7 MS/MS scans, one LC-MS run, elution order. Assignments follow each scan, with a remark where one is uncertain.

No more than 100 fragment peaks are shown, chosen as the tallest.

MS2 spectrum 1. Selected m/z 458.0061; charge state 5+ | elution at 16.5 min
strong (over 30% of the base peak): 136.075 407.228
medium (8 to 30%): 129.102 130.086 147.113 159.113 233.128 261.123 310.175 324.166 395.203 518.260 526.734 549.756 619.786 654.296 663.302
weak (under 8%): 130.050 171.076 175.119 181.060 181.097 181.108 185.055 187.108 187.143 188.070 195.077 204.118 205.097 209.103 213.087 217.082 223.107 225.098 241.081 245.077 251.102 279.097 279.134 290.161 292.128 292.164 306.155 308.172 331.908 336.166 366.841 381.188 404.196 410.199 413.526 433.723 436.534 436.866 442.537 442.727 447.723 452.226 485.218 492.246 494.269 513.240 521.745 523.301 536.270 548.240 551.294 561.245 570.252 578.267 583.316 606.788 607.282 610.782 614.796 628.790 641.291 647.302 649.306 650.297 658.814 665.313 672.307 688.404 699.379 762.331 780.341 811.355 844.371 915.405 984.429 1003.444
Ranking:
#1 SVHAVH[+57.0215]SHADGTSYDEEPYK, 0.35
#2 SVHAVHSH[+57.0215]ADGTSYDEEPYK, 0.35
Measured neutral mass: 2284.994 Da
Labelled peaks, taking the likeliest candidate: 129.102 (y(1)-H2O), 130.086 (y(1)-NH3), 136.075 (imm Y), 147.113 (y(1)), 159.113 (a(2)), 181.108 (internal HA-CO), 187.108 (b(2)), 204.118 (y(3) 2+), 209.103 (internal HA), 217.082 (internal DE-CO), 223.107 (internal SY-CO), 225.098 (internal SH), 233.128 (internal PY-CO), 245.077 (internal DE), 251.102 (internal SY), 261.123 (internal PY), 279.097 (internal YD), 292.164 (y(2)-H2O), 306.155 (b(3)-H2O), 308.172 (internal VHA), 310.175 (y(2)), 324.166 (b(3)), 366.841 (b(10) 3+), 381.188 (internal VH[+57.0215]S), 395.203 (b(4)), 407.228 (y(3)), 447.723 (b(8)-H2O 2+), 452.226 (internal AVH[+57.0215]S), 492.246 (b(9) 2+), 494.269 (b(5)), 518.260 (y(4)-H2O), 536.270 (y(4)), 549.756 (b(10) 2+), 578.267 (b(11) 2+), 619.786 (b(12)-H2O 2+), 628.790 (b(12) 2+), 647.302 (y(5)-H2O), 663.302 (b(13)-H2O 2+), 665.313 (y(5)), 672.307 (b(13) 2+), 762.331 (y(6)-H2O), 780.341 (y(6)), 811.355 (b(15) 2+)

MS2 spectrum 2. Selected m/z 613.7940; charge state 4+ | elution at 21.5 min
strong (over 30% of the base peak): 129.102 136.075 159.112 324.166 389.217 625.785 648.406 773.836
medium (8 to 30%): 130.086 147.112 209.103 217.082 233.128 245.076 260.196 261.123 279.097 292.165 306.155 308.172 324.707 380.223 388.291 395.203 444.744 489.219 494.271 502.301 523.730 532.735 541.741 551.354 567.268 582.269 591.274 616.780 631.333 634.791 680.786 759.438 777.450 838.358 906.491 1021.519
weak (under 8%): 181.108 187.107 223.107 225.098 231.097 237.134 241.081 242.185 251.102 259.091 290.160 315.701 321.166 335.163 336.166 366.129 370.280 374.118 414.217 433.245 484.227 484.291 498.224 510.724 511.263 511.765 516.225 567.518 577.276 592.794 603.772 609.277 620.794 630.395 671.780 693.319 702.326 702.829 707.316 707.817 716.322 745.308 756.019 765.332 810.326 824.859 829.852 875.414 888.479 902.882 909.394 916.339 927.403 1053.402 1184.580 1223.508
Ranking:
#1 SVHAVHSHAD[-18.0106]GTSYDEEPYKIK, 0.65
#2 SVHAVHSHADGT[-18.0106]SYDEEPYKIK, 0.10
#3 SVHAVHS[-18.0106]HADGTSYDEEPYKIK, 0.05
Measured neutral mass: 2451.147 Da
Labelled peaks, taking the likeliest candidate: 129.102 (y(1)-H2O), 130.086 (y(1)-NH3), 136.075 (imm Y), 147.112 (y(1)), 159.112 (a(2)), 181.108 (internal HA-CO), 187.107 (b(2)), 209.103 (internal HA), 217.082 (internal DE-CO), 223.107 (internal SY-CO), 225.098 (internal HS), 231.097 (internal EE-CO), 233.128 (internal PY-CO), 237.134 (internal VH), 241.081 (internal EE-H2O), 242.185 (y(2)-H2O), 245.076 (internal DE), 251.102 (internal SY), 259.091 (internal EE), 260.196 (y(2)), 261.123 (internal PY), 279.097 (internal YD), 292.165 (internal YK), 306.155 (b(3)-H2O), 308.172 (internal VHA), 324.166 (b(3)), 324.707 (y(5) 2+), 366.129 (internal SYD), 370.280 (y(3)-H2O), 374.118 (internal DEE), 380.223 (y(6)-H2O 2+), 388.291 (y(3)), 389.217 (internal PYK), 395.203 (b(4)), 444.744 (y(7)-H2O 2+), 494.271 (b(5)), 502.301 (internal PYKI), 511.263 (y(8) 2+), 511.765 (y(8) 2+ iso1), 516.225 (b(15) 3+), 551.354 (y(4)), 567.268 (y(20) 4+), 567.518 (y(20) 4+ iso1), 582.269 (b(12)-H2O 2+), 591.274 (b(12) 2+), 592.794 (y(9) 2+), 625.785 (b(13)-H2O 2+), 631.333 (b(6)), 634.791 (b(13) 2+), 648.406 (y(5)), 707.316 (b(14)-H2O 2+), 707.817 (b(14)-H2O 2+ iso1), 716.322 (b(14) 2+), 756.019 (y(20) 3+), 759.438 (y(6)-H2O), 773.836 (b(15) 2+), 777.450 (y(6)), 838.358 (b(16) 2+), 888.479 (y(7)-H2O), 902.882 (b(17) 2+), 906.491 (y(7)), 1021.519 (y(8)), 1184.580 (y(9))

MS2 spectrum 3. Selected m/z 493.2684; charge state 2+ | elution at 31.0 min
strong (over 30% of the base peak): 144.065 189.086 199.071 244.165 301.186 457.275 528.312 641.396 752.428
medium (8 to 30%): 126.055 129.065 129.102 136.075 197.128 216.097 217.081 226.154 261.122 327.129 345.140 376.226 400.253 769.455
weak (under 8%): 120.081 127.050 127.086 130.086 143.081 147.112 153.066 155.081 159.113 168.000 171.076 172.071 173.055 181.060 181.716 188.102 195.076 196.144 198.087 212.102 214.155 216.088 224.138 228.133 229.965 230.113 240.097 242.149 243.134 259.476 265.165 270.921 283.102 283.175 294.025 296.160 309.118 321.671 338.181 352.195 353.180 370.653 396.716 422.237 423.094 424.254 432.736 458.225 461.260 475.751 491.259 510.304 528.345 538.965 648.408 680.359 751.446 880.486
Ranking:
#1 N[+0.9840]TQLAGVGPK, 0.99
Explained intensity: 73%
Measured neutral mass: 984.522 Da
Labelled peaks: 127.086 (internal GP-CO), 129.065 (internal AG), 129.102 (y(1)-H2O), 130.086 (y(1)-NH3), 147.112 (y(1)), 155.081 (internal GP), 189.086 (a(2)), 199.071 (b(2)-H2O), 212.102 (internal TQ-H2O), 214.155 (internal QL-CO), 217.081 (b(2)), 226.154 (y(2)-H2O), 228.133 (internal AGV), 230.113 (internal TQ), 242.149 (internal QL), 244.165 (y(2)), 283.175 (y(3)-H2O), 301.186 (y(3)), 327.129 (b(3)-H2O), 345.140 (b(3)), 400.253 (y(4)), 457.275 (y(5)), 458.225 (b(4)), 528.312 (y(6)), 641.396 (y(7)), 752.428 (y(8)-NH3), 769.455 (y(8))

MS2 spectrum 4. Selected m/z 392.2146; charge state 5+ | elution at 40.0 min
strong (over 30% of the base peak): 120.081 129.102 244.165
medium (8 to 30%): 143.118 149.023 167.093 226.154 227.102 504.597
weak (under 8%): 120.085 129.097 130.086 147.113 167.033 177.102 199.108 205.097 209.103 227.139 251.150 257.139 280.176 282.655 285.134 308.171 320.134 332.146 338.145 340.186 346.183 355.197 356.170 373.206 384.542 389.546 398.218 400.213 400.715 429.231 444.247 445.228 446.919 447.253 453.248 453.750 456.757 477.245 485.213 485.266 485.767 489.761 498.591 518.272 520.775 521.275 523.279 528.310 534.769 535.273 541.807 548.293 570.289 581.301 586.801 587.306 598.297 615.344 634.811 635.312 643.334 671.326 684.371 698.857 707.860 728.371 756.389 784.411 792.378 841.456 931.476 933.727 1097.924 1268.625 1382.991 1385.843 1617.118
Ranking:
#1 FGIKPEIH[+57.0215]HIFHAEPK, 0.35
#2 FGIKPEIHH[+57.0215]IFHAEPK, 0.35
Measured neutral mass: 1956.037 Da
Labelled peaks, taking the likeliest candidate: 120.081 (imm F), 129.102 (y(1)-H2O), 130.086 (y(1)-NH3), 147.113 (y(1)), 177.102 (a(2)), 199.108 (internal PE-CO), 205.097 (b(2)), 209.103 (internal HA), 226.154 (y(2)-H2O), 227.102 (internal PE), 227.139 (y(2)-NH3), 244.165 (y(2)), 251.150 (internal HI), 257.139 (internal FH-CO), 280.176 (internal IH[+57.0215]-CO), 285.134 (internal FH), 308.171 (internal IH[+57.0215]), 320.134 (internal HAE-H2O), 332.146 (internal H[+57.0215]H), 338.145 (internal HAE), 340.186 (internal PEI), 355.197 (y(3)-H2O), 356.170 (internal FHA), 373.206 (y(3)), 398.218 (internal HIF), 429.231 (y(10) 3+), 444.247 (y(4)), 445.228 (internal IH[+57.0215]H), 485.213 (internal FHAE), 489.761 (y(8) 2+), 504.597 (y(12) 3+), 535.273 (internal HIFH), 581.301 (y(5)), 586.801 (y(9) 2+), 587.306 (y(9) 2+ iso1), 615.344 (b(10) 2+), 671.326 (internal PEIH[+57.0215]H), 698.857 (y(11)-H2O 2+), 707.860 (y(11) 2+), 728.371 (y(6)), 756.389 (y(12) 2+), 784.411 (b(13)-NH3 2+), 841.456 (y(7))

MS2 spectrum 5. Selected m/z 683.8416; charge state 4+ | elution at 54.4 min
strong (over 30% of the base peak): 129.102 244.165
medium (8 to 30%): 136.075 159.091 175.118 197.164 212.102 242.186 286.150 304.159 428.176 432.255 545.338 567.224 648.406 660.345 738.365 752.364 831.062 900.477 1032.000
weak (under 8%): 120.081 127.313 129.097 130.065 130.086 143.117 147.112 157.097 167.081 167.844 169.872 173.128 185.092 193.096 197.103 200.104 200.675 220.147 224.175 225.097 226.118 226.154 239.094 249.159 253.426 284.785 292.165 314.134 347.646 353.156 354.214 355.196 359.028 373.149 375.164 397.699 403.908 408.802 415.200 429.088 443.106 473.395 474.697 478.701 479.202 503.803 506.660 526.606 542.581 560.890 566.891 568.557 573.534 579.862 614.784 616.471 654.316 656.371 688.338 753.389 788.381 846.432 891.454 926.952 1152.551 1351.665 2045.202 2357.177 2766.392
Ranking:
#1 KLPSENPNYLSHSLSSSHSFFQPK isolated at M+1, 0.70
#2 KLPSEN[+0.9840]PNYLSHSLSSSHSFFQPK, 0.20
Measured neutral mass: 2731.337 Da (M+1 peak)
Labelled peaks, taking the likeliest candidate: 120.081 (imm F), 129.102 (y(1)-H2O), 130.086 (y(1)-NH3), 136.075 (imm Y), 147.112 (y(1)), 224.175 (b(2)-H2O), 226.154 (y(2)-H2O), 242.186 (b(2)), 244.165 (y(2)), 314.134 (internal PSE), 354.214 (y(3)-H2O), 355.196 (y(3)-NH3), 375.164 (internal PNY), 428.176 (internal PSEN), 688.338 (y(18) 3+), 738.365 (b(20) 3+), 753.389 (y(6)), 788.381 (y(14) 2+), 1032.000 (y(18) 2+), 1351.665 (y(12))

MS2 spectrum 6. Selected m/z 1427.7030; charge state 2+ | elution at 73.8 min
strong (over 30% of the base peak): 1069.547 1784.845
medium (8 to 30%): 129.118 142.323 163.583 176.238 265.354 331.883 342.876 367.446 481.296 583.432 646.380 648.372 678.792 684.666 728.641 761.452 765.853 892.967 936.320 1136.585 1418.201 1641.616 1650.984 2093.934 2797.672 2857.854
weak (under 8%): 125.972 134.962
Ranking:
#1 KASFTLIGSSSFEEYHPPNDESLLGK isolated at M+1, 0.60
Measured neutral mass: 2853.391 Da (M+1 peak)
Labelled peaks: 646.380 (y(6)), 648.372 (b(6)), 761.452 (b(7)), 1069.547 (y(10)), 1418.201 (parent-H2O 2+), 1784.845 (b(16))

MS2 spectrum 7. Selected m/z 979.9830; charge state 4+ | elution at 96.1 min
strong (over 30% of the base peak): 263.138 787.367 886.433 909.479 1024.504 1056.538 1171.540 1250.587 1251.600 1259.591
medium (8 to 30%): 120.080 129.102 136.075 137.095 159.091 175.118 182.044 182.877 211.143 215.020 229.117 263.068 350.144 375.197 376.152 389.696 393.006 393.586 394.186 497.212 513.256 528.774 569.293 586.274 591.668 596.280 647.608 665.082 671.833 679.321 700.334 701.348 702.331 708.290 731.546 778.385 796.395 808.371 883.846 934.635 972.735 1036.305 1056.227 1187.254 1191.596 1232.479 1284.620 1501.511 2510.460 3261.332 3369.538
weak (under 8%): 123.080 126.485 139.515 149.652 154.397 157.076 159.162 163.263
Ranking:
#1 Q[+0.9840]THFVTVLDM[+15.9949]LLPEGATDHYFTDLVGLVSTSHAER, 0.60
Measured neutral mass: 3915.903 Da
Labelled peaks: 120.080 (imm F), 136.075 (imm Y), 175.118 (y(1)), 211.143 (internal LP), 229.117 (internal LD), 263.068 (internal DM[+15.9949]), 350.144 (b(3)-H2O), 375.197 (y(3)), 376.152 (internal LDM[+15.9949]), 394.186 (y(7) 2+), 497.212 (b(4)-H2O), 528.774 (y(10) 2+), 586.274 (b(10)-H2O 2+), 596.280 (b(5)-H2O), 700.334 (y(6)), 787.367 (y(7)), 796.395 (b(7)-H2O), 886.433 (y(8)), 909.479 (b(8)-H2O), 1024.504 (b(9)-H2O), 1056.538 (y(10)), 1171.540 (b(10)-H2O), 1251.600 (y(23) 2+), 1284.620 (b(11)-H2O)

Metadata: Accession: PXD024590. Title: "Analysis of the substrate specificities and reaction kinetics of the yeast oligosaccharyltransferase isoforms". Taxonomy: Saccharomyces cerevisiae. Immunopurified OST complexes (Ost4-1D4 tag) digested by FASP with trypsin; for site occupancy, peptides deglycosylated with EndoH; C18 ZipTip desalting; nanoLC C18 on Q Exactive, HCD data-dependent MS/MS (400–2000 m/z for occupancy, 800–2000 m/z for glycoprofiling). Sample conditions: strain: BY4742 derivative; material: purified oligosaccharyltransferase complex; genotype: OST3 complex only (ost6 deletion, OST3 overexpression, OST4-1D4 tag); extract: tryptic peptides, EndoH deglycosylated. Peptides were produced with trypsin as the protease. Recorded with HCD fragmentation (instrument: Q Exactive).